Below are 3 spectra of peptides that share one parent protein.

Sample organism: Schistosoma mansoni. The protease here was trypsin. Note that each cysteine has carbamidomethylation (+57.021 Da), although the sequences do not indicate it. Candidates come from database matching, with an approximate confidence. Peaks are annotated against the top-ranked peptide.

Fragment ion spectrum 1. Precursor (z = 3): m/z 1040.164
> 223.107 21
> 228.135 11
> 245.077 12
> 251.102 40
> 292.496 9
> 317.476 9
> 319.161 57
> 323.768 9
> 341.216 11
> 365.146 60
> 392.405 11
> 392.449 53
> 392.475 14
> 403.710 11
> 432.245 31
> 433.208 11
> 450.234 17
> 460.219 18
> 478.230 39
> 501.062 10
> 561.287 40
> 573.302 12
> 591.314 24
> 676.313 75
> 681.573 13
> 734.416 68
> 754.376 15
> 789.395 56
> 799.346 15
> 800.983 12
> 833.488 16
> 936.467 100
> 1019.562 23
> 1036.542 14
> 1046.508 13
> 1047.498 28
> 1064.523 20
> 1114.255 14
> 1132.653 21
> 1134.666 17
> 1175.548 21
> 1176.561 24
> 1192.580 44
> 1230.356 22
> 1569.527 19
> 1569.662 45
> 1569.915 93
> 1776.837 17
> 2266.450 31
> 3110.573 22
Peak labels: 319.161: y3+ | 432.245: y4+ | 561.287: y5+ | 676.313: y6+ | 789.395: y7+ | 936.467: y8+ | 1064.523: y9+ | 1192.580: y10+ | 251.102: b2+ | 365.146: b3+ | 478.230: b4+ | 591.314: b5+ | 754.376: b6+ | 1046.508: y9-H2O+ | 1047.498: y9-NH3+ | 1175.548: y10-NH3+ | 460.219: b4-H2O+ | 573.302: b5-H2O+ | 223.107: a2+ | 450.234: a4+ | 228.135: internal-NL | 245.077: internal-ED | 341.216: internal-NLL | 1176.561: y10-NH3+ iso1
Sequences that fit:
  SYNLLYVGSVEEDTENIQQFIDEIDGK, probability 0.99

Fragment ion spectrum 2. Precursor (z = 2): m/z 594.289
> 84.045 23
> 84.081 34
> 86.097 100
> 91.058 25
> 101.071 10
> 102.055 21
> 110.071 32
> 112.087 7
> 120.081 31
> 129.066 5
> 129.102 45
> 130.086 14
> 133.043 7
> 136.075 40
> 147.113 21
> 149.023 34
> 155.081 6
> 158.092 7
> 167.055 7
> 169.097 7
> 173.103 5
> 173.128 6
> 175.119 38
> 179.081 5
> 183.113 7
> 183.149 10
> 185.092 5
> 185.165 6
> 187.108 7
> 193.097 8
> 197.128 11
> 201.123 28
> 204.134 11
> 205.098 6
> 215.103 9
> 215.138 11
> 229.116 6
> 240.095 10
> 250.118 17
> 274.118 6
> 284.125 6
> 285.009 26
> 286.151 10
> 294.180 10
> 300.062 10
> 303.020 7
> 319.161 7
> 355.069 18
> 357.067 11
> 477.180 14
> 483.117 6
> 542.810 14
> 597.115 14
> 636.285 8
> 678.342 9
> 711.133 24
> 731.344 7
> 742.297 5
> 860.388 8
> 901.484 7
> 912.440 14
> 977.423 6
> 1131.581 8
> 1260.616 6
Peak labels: 147.113: y1+ | 294.180: y2+ | 731.344: y6+ | 860.388: y7+ | 215.103: b2+ | 129.102: y1-H2O+ | 130.086: y1-NH3+ | 187.108: a2+ | 84.045: immonium E-H2O | 84.081: immonium K-NH3 | 86.097: immonium L/I | 102.055: immonium E | 110.071: immonium H | 120.081: immonium F
Sequences that fit:
  VDIEDANHFK, probability 0.99

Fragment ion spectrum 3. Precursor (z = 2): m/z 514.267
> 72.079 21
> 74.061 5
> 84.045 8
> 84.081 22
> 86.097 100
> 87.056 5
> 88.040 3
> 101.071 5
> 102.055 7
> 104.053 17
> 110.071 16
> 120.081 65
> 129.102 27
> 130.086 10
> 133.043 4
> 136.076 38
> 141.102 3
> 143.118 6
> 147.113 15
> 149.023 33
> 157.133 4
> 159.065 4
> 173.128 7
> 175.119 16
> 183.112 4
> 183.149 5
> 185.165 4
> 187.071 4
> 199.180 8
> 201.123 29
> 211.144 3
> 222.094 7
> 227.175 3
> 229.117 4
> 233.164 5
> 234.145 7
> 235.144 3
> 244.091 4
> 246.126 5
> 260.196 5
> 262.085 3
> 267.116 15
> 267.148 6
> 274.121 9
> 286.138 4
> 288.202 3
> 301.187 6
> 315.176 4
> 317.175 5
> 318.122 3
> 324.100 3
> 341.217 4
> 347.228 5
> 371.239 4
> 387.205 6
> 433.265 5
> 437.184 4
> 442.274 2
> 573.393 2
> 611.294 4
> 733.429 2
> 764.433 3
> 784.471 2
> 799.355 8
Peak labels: 147.113: y1+ | 234.145: y2+ | 347.228: y3+ | 573.393: y5+ | 733.429: y6+ | 129.102: y1-H2O+ | 130.086: y1-NH3+ | 267.116: a2+ | 387.205: internal-CLI | 437.184: internal-YCL | 84.081: immonium K-NH3 | 86.097: immonium L/I | 104.053: immonium M | 133.043: immonium C(cam) | 136.076: immonium Y
Sequences that fit:
  MYCLILSK, probability 0.99

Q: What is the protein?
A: Glycos_transf_1 domain-containing protein (A0A5K4F0U1).

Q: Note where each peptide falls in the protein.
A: MYCLILSK (1-8), VDIEDANHFK (146-155), SYNLLYVGSVEEDTENIQQFIDEIDGK (217-243).

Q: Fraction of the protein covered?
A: Sequence coverage: 45/366 residues, 12%.